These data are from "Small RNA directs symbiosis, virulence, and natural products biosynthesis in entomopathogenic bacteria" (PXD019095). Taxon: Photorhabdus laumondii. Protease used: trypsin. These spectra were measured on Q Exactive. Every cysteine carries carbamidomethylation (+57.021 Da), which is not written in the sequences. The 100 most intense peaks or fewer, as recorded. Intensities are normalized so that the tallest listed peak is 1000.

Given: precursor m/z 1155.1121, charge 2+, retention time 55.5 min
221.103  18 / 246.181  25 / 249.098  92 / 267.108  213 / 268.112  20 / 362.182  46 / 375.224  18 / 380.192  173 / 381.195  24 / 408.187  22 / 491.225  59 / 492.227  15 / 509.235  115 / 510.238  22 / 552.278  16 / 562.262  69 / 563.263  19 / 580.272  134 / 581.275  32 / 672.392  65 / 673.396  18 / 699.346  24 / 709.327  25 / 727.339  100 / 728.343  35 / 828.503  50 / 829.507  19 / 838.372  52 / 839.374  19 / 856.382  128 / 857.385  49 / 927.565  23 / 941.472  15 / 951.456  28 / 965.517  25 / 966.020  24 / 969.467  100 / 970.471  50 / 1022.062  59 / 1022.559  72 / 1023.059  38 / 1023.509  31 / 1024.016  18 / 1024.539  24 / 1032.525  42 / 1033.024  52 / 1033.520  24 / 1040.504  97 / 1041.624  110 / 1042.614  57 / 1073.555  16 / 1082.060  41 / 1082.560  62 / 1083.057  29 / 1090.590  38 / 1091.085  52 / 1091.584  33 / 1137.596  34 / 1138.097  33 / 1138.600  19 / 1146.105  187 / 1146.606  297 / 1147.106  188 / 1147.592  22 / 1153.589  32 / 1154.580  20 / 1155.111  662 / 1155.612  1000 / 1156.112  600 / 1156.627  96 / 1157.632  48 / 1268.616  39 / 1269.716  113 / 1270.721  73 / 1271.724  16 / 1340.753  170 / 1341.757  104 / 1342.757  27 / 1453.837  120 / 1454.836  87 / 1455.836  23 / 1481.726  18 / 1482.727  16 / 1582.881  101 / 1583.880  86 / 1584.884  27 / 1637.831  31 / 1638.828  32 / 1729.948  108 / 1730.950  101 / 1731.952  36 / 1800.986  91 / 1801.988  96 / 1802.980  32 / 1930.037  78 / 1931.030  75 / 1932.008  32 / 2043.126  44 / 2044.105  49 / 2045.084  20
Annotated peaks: 246.181: y_2; 249.098: b_2-H2O; 267.108: b_2; 268.112: b_2 M+1; 362.182: b_3-H2O; 375.224: y_3; 380.192: b_3; 381.195: b_3 M+1; 491.225: b_4-H2O; 492.227: b_4-H2O M+1; 509.235: b_4; 510.238: b_4 M+1; 552.278: a_5; 562.262: b_5-H2O; 563.263: b_5-H2O M+1; 580.272: b_5; 581.275: b_5 M+1; 672.392: y_6; 673.396: y_6 M+1; 699.346: a_6; 709.327: b_6-H2O; 727.339: b_6; 728.343: b_6 M+1; 838.372: b_7-H2O; 839.374: b_7-H2O M+1; 856.382: b_7; 857.385: b_7 M+1; 927.565: y_8; 941.472: a_8; 951.456: b_8-H2O; 965.517: y_17²⁺; 966.020: y_17²⁺ M+1; 969.467: b_8; 970.471: b_8 M+1; 1022.062: y_18²⁺; 1022.559: y_18²⁺ M+1; 1023.059: y_18²⁺ M+2; 1023.509: b_18-H2O²⁺; 1024.016: b_18-H2O²⁺ M+1; 1032.525: b_18²⁺; 1033.024: b_18²⁺ M+1; 1033.520: b_18²⁺ M+2; 1040.504: b_9; 1082.060: b_19²⁺; 1082.560: b_19²⁺ M+1; 1083.057: b_19²⁺ M+2; 1090.590: y_19²⁺; 1091.085: y_19²⁺ M+1; 1091.584: y_19²⁺ M+2; 1146.105: precursor-H2O²⁺; 1146.606: precursor-NH3²⁺; 1147.106: precursor-NH3²⁺ M+1; 1147.592: precursor-NH3²⁺ M+2; 1155.111: precursor²⁺; 1155.612: precursor²⁺ M+1; 1156.112: precursor²⁺ M+2; 1156.627: precursor²⁺ M+3; 1268.616: b_11; 1269.716: y_11; 1270.721: y_11 M+1; 1271.724: y_11 M+2; 1340.753: y_12; 1341.757: y_12 M+1; 1342.757: y_12 M+2; 1453.837: y_13; 1454.836: y_13 M+1; 1455.836: y_13 M+2; 1481.726: b_13; 1482.727: b_13 M+1; 1582.881: y_14; 1583.880: y_14 M+1; 1584.884: y_14 M+2; 1637.831: b_14; 1638.828: b_14 M+1; 1729.948: y_15; 1730.950: y_15 M+1; 1731.952: y_15 M+2; 1800.986: y_16; 1801.988: y_16 M+1; 1802.980: y_16 M+2; 1930.037: y_17; 1931.030: y_17 M+1; 1932.008: y_17 M+2; 2043.126: y_18; 2044.105: y_18 M+1; 2045.084: y_18 M+2
Ranking:
#1 EHLEAFELALDNVRPTVEVK - 99%
PTMs: none
Theoretical neutral mass: 2308.2063 Da
Precursor mass error: +1.4 ppm
Intensity explained: 94%
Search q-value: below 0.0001
Source protein: Small ribosomal subunit protein uS7 (rpsG, Q7N9B3)
Position in protein: 57-76
Species: Photorhabdus laumondii
Order not shown by the fragments: L10-D11, P15-V17